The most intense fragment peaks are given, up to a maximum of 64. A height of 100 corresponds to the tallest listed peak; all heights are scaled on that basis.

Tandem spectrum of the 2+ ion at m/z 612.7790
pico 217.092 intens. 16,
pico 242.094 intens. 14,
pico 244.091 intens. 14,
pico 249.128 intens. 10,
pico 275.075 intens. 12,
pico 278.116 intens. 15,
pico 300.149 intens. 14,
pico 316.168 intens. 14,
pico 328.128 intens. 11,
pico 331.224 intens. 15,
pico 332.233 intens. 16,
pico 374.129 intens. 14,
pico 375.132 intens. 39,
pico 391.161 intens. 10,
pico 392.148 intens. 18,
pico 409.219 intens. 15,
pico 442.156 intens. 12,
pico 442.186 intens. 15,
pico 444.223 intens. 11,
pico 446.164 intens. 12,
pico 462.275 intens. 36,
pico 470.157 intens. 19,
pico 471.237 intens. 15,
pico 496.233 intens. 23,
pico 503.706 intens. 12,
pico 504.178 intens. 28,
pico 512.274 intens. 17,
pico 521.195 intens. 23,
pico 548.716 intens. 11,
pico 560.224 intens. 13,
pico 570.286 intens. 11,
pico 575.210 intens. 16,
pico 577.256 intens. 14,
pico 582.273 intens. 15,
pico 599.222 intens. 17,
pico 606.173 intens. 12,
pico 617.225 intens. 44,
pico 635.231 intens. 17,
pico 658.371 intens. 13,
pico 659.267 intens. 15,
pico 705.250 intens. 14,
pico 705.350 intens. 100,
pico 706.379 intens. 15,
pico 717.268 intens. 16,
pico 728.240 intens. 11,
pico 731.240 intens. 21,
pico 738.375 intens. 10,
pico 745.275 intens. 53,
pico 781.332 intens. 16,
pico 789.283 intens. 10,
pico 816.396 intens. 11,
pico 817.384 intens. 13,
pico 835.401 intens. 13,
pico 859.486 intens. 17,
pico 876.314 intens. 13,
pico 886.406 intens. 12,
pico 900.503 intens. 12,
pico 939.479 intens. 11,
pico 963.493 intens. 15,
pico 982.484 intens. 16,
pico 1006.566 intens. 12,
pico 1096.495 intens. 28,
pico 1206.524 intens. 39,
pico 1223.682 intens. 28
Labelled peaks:
244.09: b2
316.17: int(MAL)
374.13: b3-NH3
375.13: int(DQM)
391.16: b3
462.28: y4
504.18: int(EDQM)
617.23: b5-H2O
635.23: b5
705.35: y6
745.28: b6-H2O
816.40: y7-H2O
817.38: y7-NH3
876.31: b7-H2O
1096.50: y9
Best match: QDFEDQMALK (prob. 99%)
Modifications: none
Molecular formula: C52H81N13O19S
Theoretical neutral mass: 1223.5492 Da
Precursor error: -4.7 ppm
Explained intensity: 37%

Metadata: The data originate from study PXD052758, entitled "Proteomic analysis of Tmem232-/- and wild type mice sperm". The biological source of the sample is Mus musculus. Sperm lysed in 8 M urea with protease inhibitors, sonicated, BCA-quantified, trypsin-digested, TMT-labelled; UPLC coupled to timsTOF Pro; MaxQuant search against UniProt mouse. Sample conditions: material: sperm from caudal epididymis; time: 8 weeks old; multiplexed genotypes: Tmem232 knockout and wild type. Proteolysis: trypsin. Spectrometer: timsTOF Pro. These are deconvoluted peaks, so an ion of higher charge, the precursor included, can appear at its 1+ m/z.